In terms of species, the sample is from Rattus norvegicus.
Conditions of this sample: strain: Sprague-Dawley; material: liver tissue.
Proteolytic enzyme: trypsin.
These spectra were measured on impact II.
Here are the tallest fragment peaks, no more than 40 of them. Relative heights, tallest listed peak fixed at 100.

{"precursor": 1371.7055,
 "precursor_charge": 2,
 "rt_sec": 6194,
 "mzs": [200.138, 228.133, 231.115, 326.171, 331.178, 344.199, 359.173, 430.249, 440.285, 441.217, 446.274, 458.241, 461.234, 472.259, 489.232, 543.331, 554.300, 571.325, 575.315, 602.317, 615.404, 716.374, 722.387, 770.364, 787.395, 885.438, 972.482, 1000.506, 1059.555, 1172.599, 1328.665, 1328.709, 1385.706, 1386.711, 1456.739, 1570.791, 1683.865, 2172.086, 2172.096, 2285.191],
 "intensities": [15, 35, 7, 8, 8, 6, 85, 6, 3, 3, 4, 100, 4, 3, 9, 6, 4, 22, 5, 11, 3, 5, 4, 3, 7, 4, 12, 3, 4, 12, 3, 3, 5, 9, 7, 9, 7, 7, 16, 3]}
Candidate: NIMVIPDLYLNAGGVTVSYFEWLK [99%]
PTMs: none
Chemical formula: C130H196N28O35S
Monoisotopic mass: 2741.4139 Da
Mass error: -6.3 ppm
Explained intensity: 91%
Backbone bonds with an ion: 14 of 23
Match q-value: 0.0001
Protein: Glutamate dehydrogenase 1, mitochondrial (Glud1, P10860)
Residues: 421-444
Order taken from the database: N1-I2, P6-Y9, G13-V15, T16-V17, W22-K24
Explained peaks:
- 200.14: a2
- 228.13: b2
- 231.12: int MV
- 326.17: int IPD
- 331.18: a3
- 344.20: int IMV
- 359.17: b3
- 430.25: a4
- 441.22: b4-NH3
- 446.27: y3
- 458.24: b4
- 489.23: int PDLY
- 543.33: a5
- 554.30: b5-NH3
- 571.33: b5
- 575.32: y4
- 602.32: int PDLYL
- 722.39: y5
- 885.44: y6
- 972.48: y7
- 1059.56: b9
- 1172.60: y9
- 1385.71: y12
- 1386.71: y12+i
- 1456.74: y13
- 1570.79: y14
- 1683.87: y15
- 2172.10: y19
- 2285.19: y20